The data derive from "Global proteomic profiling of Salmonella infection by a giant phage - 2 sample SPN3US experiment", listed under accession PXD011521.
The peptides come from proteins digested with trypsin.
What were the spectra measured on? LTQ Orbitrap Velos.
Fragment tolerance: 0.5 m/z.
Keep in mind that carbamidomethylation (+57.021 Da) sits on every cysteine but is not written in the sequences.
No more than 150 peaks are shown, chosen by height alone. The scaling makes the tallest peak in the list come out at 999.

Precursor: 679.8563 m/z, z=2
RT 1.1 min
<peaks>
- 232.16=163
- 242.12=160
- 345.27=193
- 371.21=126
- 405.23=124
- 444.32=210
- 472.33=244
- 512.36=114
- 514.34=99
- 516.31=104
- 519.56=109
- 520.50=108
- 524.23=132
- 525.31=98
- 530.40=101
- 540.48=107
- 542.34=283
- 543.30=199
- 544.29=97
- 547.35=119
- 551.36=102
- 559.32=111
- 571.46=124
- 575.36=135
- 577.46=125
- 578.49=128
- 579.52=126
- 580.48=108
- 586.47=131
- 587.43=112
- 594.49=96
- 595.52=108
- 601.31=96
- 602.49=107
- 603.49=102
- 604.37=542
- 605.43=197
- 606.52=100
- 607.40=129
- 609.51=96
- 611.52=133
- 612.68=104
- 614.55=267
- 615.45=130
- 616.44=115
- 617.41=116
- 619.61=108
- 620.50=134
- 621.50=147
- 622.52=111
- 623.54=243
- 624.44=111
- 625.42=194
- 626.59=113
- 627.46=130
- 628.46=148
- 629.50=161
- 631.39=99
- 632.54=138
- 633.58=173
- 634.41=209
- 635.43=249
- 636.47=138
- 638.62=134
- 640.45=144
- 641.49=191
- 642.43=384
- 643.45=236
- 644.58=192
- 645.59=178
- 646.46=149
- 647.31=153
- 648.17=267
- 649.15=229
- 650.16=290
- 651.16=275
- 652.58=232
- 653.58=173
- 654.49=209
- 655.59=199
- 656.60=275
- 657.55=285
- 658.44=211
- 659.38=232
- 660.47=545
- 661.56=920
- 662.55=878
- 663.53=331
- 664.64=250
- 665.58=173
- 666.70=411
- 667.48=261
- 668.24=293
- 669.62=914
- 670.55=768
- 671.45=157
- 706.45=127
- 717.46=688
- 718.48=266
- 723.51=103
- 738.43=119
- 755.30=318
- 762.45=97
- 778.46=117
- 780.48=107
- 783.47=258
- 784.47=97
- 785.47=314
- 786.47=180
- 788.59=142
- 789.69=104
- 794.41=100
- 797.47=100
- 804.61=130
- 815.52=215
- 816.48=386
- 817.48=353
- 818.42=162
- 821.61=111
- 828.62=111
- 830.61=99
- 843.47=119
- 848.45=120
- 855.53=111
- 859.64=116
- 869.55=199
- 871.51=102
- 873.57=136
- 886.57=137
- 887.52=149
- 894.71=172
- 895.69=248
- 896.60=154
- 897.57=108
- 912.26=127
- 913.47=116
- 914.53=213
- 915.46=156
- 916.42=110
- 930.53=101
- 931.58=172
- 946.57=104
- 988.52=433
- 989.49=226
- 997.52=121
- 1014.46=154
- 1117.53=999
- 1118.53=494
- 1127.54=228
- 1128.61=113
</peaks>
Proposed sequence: LQEGDVLCVIGR
Conf.: very high, 99%
Calculated monoisotopic mass: 1357.7024 Da | Mass error: -3.2 ppm | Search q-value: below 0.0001 | Neutral mass: 1357.698 Da | Residues whose order the peaks leave open: L1-Q2, G11-R12
Explained peaks:
ion	m/z
y_2	232.16
b_2	242.12
y_3	345.27
b_3	371.21
y_4	444.32
y_5	604.37
y_5 iso1	605.43
b_6	642.43
y_6	717.46
y_6 iso1	718.48
b_7	755.30
y_7	816.48
y_8	931.58
y_9	988.52
y_9 iso1	989.49
b_9-NH3	997.52
b_9	1014.46
y_10	1117.53
y_10 iso1	1118.53
b_10	1127.54
b_10 iso1	1128.61